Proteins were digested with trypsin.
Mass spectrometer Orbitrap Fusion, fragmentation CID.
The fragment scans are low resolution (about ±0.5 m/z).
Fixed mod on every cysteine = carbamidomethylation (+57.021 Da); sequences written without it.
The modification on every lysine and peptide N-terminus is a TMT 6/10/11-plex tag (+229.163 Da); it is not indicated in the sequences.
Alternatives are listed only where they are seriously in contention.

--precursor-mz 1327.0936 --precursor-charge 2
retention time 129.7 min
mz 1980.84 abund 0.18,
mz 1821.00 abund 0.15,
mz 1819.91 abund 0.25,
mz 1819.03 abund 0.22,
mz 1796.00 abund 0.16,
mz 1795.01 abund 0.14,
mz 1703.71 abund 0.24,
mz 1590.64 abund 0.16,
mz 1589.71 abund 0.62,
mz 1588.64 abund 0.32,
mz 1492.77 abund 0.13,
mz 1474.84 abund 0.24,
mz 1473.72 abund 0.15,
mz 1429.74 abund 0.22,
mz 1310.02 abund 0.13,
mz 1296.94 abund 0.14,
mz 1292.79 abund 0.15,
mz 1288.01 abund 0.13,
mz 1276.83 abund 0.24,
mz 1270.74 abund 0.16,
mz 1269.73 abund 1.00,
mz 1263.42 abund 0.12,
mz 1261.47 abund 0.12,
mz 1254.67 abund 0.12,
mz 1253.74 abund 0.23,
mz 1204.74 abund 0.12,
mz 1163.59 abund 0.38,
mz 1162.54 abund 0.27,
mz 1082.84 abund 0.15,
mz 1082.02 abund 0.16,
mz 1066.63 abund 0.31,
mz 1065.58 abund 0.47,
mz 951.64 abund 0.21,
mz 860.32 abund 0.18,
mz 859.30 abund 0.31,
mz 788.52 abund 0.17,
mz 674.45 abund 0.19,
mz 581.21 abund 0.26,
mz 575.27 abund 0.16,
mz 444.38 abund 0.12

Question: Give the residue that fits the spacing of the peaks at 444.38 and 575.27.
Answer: The step is 130.89; methionine (M) has residue mass 131.04 and matches it.

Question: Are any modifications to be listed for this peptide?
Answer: No, none to report.

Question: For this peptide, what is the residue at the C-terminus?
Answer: Arginine, i.e. R.

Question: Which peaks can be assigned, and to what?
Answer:
581.21 → y4
859.30 → y6 +YD
1261.47 → y10
1588.64 → y13 +PET
444.38 → b2 +TI
575.27 → b3 +M
674.45 → b4 +V
788.52 → b5 +N
951.64 → b6 +Y
1065.58 → b7 +N
1795.01 → b14
1473.72 → b11-H2O
1474.84 → b11-NH3
1162.54 → b8 or y9
860.32 → y6 M+1
1066.63 → b7 M+1
1796.00 → b14 M+1

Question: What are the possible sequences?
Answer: TIMVNYNPETVSTDYDMCDR
ID confidence: almost certain
Other candidates: -

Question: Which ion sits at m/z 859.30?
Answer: mz=859.30; ion=y6; description=the last 6 residues (YDMCDR), charge 1+

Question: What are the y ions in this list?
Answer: y4, y6, y10 and y13.

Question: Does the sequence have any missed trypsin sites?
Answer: The peptide contains none.

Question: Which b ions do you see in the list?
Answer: b2, b3, b4, b5, b6, b7 and b14.